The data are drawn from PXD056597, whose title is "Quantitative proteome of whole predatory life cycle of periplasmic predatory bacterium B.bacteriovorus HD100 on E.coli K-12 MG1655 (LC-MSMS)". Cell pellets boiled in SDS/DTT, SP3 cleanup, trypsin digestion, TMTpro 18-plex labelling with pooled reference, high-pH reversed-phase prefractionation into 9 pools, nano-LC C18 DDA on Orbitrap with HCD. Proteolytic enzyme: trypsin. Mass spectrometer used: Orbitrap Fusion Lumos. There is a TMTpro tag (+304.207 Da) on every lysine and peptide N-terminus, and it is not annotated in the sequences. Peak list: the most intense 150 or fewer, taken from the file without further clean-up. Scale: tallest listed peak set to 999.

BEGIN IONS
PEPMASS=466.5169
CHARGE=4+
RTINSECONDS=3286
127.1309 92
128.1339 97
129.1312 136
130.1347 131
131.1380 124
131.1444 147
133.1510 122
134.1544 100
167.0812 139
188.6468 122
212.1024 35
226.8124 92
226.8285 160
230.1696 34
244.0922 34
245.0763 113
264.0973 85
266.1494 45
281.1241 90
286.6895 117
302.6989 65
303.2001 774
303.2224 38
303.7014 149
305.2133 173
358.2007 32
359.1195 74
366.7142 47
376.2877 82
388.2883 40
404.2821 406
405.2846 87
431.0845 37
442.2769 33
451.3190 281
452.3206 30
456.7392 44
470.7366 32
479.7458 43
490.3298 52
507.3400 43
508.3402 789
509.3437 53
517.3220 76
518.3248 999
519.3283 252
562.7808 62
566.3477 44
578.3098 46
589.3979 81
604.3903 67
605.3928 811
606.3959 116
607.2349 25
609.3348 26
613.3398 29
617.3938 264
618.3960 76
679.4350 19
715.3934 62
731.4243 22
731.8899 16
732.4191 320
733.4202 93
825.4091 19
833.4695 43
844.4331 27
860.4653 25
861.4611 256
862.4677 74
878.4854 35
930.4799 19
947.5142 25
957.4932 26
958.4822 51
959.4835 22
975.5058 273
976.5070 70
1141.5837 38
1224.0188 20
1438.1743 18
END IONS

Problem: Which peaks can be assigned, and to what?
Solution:
y1 +K	451.3190
y2 +G	508.3402
y3 +P	605.3928
y3++	303.2001
b1 +V	404.2821
b2 +N	518.3248
b3 +V	617.3938
b4 +D	732.4191
b5 +E	861.4611
b6 +N	975.5058
b4-NH3	715.3934
b5-NH3	844.4331
b6-H2O	957.4932
b6-NH3	958.4822
b8-H2O	1141.5837
a1	376.2877
a2	490.3298
a3	589.3979
a5	833.4695
a6	947.5142
internal NP	212.1024
internal EN	244.0922
internal DE	245.0763
internal DEN	359.1195
cleaved tag	305.2133
reporter	127.1309
reporter	128.1339
reporter	129.1312
reporter	130.1347
reporter	131.1380
reporter	131.1444
reporter	133.1510
reporter	134.1544
y3++ iso1	303.7014
b1 iso1	405.2846
y1 iso1	452.3206
y2 iso1	509.3437
b2 iso1	519.3283
y3 iso1	606.3959
b3 iso1	618.3960
b4 iso1	733.4202
b5 iso1	862.4677
b6-NH3 iso1	959.4835
b6 iso1	976.5070

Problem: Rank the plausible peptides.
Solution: VNVDENPSVPGK (secure)

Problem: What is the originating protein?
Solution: Thioredoxin (B9G79_06925, A0A1Z3N778), residues 59 to 70.